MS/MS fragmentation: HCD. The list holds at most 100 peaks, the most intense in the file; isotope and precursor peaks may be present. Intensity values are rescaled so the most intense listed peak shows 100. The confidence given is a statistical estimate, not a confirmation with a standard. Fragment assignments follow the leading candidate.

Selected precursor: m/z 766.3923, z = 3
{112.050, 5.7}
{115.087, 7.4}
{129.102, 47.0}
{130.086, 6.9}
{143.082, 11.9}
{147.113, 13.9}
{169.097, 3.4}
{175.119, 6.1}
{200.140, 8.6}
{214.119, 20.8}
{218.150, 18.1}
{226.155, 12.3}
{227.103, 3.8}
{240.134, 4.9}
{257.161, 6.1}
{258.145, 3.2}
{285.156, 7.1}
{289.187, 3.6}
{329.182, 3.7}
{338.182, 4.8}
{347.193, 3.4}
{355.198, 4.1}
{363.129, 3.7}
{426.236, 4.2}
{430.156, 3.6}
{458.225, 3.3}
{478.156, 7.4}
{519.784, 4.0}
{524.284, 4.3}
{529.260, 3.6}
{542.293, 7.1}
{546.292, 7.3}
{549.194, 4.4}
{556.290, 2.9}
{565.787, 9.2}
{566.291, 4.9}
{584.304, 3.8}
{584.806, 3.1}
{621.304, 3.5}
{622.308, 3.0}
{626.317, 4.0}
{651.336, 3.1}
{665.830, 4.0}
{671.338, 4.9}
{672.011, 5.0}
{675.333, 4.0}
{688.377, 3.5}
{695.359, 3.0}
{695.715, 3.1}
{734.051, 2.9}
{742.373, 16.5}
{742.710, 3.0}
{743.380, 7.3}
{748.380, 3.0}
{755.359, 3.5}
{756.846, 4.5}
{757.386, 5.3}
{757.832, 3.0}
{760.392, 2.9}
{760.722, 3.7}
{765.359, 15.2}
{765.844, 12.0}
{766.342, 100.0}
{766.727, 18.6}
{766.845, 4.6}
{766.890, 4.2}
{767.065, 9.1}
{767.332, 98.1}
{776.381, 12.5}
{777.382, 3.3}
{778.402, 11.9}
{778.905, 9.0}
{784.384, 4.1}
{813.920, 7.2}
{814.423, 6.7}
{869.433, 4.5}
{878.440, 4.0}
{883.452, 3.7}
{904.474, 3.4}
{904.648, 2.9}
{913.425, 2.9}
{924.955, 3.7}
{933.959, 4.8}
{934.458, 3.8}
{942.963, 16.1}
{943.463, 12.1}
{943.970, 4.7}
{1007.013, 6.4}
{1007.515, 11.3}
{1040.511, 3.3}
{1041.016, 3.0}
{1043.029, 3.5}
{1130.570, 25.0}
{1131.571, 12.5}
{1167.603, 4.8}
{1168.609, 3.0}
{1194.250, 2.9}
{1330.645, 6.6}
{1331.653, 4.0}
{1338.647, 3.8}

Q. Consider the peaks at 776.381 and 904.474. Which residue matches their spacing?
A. Delta = 128.093; match: lysine (K) (residue mass 128.095).

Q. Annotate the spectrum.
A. y1 +K = 147.113, y2 +A = 218.150, y3 +E = 347.193, y6 +GAA = 546.292, y7 +E = 675.333, y8 +T = 776.381, y9 +K = 904.474, y11 +PE = 1130.570, y11^2 = 565.787, y13 +AE = 1330.645, y13^2 = 665.830, y15^2 +PK = 778.402, y16^2 +A = 813.920, y17^2 +E = 878.440, y18^2 +E = 942.963, y19^2 +K = 1007.013, y20^3 +A = 695.359, y22^3 +AA = 742.710, b2 +AA = 143.082, b3 +A = 214.119, b4 +A = 285.156, b6 +KE = 542.293, b7 +E = 671.338, b8 +A = 742.373, b11^2 +PKA = 519.784, b12 +E = 1167.603, b12^2 = 584.304, b21^2 = 1040.511, y1-H2O = 129.102, y1-NH3 = 130.086, y2-H2O = 200.140, y3-H2O = 329.182, y6-NH3 = 529.260, y12-H2O^2 = 621.304, y17-H2O^2 = 869.433, y18-H2O^2 = 933.959, b6-H2O = 524.284, a2 = 115.087, a4 = 257.161, prec-H2O^3 = 760.392, int. AP = 169.097, int. PK = 226.155, int. EP = 227.103, int. KE-H2O = 240.134, int. KE = 258.145, int. PEK = 355.198, int. EAPK = 426.236, int. AKEE = 458.225, y11^2 iso1 = 566.291, b12^2 iso1 = 584.806, b8 iso1 = 743.380, prec-H2O^3 iso1 = 760.722, y8 iso1 = 777.382, y15^2 iso1 = 778.905, y16^2 iso1 = 814.423, y18-H2O^2 iso1 = 934.458, y18^2 iso1 = 943.463, y18^2 iso2 = 943.970, y19^2 iso1 = 1007.515, b21^2 iso1 = 1041.016, y11 iso1 = 1131.571, b12 iso1 = 1168.609, y13 iso1 = 1331.653

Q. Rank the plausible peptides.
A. AAAAKEEAPKAEPEKTEGAAEAK
Assignment confidence: 99%